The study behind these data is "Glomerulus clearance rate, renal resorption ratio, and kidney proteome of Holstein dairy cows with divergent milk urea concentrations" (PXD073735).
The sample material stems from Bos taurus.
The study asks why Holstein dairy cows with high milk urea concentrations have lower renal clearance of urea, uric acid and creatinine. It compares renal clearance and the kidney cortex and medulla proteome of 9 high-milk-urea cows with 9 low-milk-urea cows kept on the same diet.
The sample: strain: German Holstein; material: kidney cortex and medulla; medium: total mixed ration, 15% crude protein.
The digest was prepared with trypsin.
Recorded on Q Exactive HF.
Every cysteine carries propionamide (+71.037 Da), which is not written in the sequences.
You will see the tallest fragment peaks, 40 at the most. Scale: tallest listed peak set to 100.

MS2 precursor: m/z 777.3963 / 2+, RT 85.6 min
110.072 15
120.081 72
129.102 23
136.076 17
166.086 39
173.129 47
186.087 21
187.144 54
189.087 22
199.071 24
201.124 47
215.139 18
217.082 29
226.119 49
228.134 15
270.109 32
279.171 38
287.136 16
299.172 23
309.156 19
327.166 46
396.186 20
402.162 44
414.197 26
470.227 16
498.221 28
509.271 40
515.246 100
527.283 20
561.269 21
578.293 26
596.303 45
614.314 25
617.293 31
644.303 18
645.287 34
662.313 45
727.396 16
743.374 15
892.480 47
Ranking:
1) DTANLFPQTSLSLF - 90%
PTMs: none | Calculated monoisotopic mass: 1552.7773 Da | Intensity explained: 72% | From protein: ferroxidase (CP, A0A3Q1NJB1) | Residues: 668-681 | Species: Bos taurus | Observed mass: 1552.778 Da | Termini: one end was not made by the enzyme | Stretches of unproven order: D1-T2, A3-N4, P7-S12
Explained peaks:
mz,ion
120.081,Imm-F
166.086,y1
173.129,int SL-CO
186.087,int AN
189.087,a2
199.071,b2-H2O
201.124,int SL
217.082,b2
226.119,int PQ
228.134,int NL
270.109,b3-H2O
279.171,y2
287.136,int TAN
299.172,int ANL
309.156,int PQT-H2O
327.166,int PQT
402.162,b4
414.197,int PQTS
498.221,b5-NH3
515.246,b5
527.283,int PQTSL
614.314,int PQTSLS
644.303,b6-H2O
645.287,b6-NH3
662.313,b6
892.480,y8